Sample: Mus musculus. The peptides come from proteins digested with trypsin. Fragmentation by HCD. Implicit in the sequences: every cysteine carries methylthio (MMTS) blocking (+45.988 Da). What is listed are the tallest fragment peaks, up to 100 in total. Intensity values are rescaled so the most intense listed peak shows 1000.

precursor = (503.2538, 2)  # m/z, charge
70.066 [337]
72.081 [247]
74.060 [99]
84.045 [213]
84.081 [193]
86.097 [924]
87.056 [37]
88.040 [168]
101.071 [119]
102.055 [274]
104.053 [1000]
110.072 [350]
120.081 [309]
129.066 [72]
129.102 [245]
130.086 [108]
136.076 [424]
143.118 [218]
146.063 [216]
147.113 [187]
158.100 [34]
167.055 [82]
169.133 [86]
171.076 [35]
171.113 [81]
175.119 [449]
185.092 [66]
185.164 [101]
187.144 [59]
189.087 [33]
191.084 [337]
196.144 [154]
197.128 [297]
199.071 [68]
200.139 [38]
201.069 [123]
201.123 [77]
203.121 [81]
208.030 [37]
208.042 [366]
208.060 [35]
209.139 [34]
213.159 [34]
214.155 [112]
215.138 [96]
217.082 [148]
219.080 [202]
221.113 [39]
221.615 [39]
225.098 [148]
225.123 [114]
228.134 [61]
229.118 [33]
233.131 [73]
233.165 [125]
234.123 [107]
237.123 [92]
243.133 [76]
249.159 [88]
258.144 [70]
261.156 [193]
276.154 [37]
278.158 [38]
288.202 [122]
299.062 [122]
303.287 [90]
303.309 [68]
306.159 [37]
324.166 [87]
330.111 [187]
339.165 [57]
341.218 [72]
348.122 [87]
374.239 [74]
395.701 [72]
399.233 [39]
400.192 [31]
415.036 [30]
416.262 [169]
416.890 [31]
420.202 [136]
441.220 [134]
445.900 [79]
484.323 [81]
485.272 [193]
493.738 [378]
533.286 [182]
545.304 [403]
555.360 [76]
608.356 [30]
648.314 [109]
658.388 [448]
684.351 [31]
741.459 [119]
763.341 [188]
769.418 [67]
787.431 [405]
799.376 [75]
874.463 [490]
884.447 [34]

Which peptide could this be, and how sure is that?
MSELEQLR (99%)

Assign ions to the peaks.
- 104.053: Imm-M
- 86.097: Imm-L/I
- 874.463: y7
- 175.119: y1
- 658.388: y5
- 787.431: y6
- 545.304: y4
- 191.084: a2
- 102.055: Imm-E
- 84.045: Imm-E-H2O
- 219.080: b2
- 330.111: b3-H2O
- 416.262: y3
- 201.069: b2-H2O
- 288.202: y2
- 101.071: Imm-Q
- 348.122: b3
- 769.418: y6-H2O
- 399.233: y3-NH3
Likely also present: QLDDLNMR/2 at m/z 502.74, with y2 306.159, y3 420.202, y4 533.286, y5 648.314, y6 763.341